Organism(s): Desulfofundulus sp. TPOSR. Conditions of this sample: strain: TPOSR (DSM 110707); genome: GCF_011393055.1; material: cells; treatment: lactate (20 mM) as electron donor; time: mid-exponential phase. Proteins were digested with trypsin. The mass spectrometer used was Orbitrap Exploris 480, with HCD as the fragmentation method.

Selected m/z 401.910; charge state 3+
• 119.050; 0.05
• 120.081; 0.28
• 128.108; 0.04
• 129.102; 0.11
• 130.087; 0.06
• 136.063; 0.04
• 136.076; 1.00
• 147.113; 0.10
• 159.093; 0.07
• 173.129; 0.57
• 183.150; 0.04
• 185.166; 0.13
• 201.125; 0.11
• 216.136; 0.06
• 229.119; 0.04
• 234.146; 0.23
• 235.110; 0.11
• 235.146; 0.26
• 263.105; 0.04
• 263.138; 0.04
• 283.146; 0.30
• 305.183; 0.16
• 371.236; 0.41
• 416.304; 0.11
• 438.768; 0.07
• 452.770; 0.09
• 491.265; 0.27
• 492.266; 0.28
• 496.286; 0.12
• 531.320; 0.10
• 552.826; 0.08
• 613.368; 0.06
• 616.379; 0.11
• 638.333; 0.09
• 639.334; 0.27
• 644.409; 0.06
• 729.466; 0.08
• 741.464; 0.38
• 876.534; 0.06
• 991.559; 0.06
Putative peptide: VIDFLNKNLK
Match probability: 99%
Lower-ranked matches: none close
PTMs: none; Explained intensity: 19%; Cleavages seen: 6 of 9
Peaks accounted for: 120.081 = immonium F, 185.166 = a2+, 496.286 = y8++, 129.102 = y1-H2O+, 616.379 = y5+, 147.113 = y1+, 729.466 = y6+, 552.826 = y9++, 438.768 = y7++, 991.559 = y8+, 130.087 = y1-NH3+, 876.534 = y7+